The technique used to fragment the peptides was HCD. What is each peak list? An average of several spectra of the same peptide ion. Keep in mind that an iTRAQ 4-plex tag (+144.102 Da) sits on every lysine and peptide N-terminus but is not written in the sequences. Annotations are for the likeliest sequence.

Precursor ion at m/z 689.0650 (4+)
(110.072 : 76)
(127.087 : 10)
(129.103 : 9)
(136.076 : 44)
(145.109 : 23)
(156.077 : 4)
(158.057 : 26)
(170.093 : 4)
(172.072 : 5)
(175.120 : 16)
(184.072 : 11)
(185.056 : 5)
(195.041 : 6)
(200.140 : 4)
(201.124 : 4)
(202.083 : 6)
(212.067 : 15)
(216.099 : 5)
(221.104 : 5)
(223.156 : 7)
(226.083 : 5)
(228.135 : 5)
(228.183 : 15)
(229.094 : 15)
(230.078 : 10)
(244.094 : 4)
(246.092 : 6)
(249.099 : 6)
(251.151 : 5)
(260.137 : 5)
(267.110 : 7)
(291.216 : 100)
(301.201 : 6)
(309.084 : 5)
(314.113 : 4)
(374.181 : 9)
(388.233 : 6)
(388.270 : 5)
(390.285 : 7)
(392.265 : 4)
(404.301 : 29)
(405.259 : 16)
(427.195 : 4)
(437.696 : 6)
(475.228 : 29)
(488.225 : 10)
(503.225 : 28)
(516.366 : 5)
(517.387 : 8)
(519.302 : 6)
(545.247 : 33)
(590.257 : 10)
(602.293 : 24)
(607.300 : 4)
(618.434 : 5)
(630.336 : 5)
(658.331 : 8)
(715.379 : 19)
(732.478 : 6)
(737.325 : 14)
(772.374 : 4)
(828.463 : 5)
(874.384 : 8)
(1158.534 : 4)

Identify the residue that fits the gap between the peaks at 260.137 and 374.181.
gap=114.044; residue=asparagine (N); residue mass=114.043

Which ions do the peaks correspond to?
[(175.120, "y1"), (475.228, "y4"), (590.257, "y5"), (737.325, "y6"), (874.384, "y7"), (437.696, "y7++"), (1158.534, "y10"), (260.137, "b1"), (374.181, "b2"), (488.225, "b3"), (545.247, "b4"), (658.331, "b5"), (772.374, "b6"), (630.336, "a5"), (110.072, "imm(H)"), (145.109, "tag ion")]

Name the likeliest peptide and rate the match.
1) DNNGINNNSEEHINGIHFDGNER (near certain, 99%)